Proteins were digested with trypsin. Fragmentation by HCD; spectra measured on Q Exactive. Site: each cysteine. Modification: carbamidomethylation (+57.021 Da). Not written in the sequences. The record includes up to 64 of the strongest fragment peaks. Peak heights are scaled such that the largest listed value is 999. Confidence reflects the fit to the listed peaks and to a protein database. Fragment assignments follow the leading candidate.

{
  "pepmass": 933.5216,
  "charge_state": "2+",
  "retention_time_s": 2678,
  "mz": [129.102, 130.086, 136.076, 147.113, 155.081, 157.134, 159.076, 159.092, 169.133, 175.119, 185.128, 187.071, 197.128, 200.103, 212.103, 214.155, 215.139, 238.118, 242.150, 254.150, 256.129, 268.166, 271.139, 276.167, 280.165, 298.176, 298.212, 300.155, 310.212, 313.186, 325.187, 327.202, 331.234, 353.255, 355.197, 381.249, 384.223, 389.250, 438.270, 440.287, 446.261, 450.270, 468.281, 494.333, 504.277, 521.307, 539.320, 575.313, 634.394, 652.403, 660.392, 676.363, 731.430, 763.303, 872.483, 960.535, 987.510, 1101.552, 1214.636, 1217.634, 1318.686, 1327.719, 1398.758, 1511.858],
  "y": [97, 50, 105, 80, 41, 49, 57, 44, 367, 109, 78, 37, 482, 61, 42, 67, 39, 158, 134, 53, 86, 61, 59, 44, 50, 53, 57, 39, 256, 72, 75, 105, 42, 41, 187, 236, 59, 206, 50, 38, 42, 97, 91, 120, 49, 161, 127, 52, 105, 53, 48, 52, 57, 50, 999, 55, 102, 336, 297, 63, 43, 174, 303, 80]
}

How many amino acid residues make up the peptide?
Peptide length = 18 residues.

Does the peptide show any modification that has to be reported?
Modifications to report: none.

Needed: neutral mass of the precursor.
With 1.00728 as the proton mass, (m/z − 1.00728) × 2 = 1865.029 Da.

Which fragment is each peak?
175.119 = y1; 276.167 = y2; 389.250 = y3; 504.277 = y4; 575.313 = y5; 676.363 = y6; 872.483 = y8; 987.510 = y9; 1101.552 = y10; 1214.636 = y11; 1327.719 = y12; 1398.758 = y13; 159.076 = b2; 256.129 = b3; 355.197 = b4; 468.281 = b5; 539.320 = b6; 652.403 = b7; 238.118 = b3-H2O; 450.270 = b5-H2O; 521.307 = b6-H2O; 634.394 = b7-H2O; 327.202 = a4; 440.287 = a5; 157.134 = internal IA-CO; 169.133 = internal PV-CO; 185.128 = internal IA; 187.071 = internal AD; 197.128 = internal PV; 215.139 = internal LT; 280.165 = internal TPV-H2O; 298.176 = internal TPV; 298.212 = internal IAL; 300.155 = internal ADL; 310.212 = internal PVI; 381.249 = internal PVIA; 494.333 = internal PVIAL

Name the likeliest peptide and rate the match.
GTPVIALINDPVTADLTR
Estimated probability: 0.99

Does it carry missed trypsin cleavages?
Count: 0.

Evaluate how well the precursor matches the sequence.
Computed m/z 933.5202, giving +1.5 ppm error.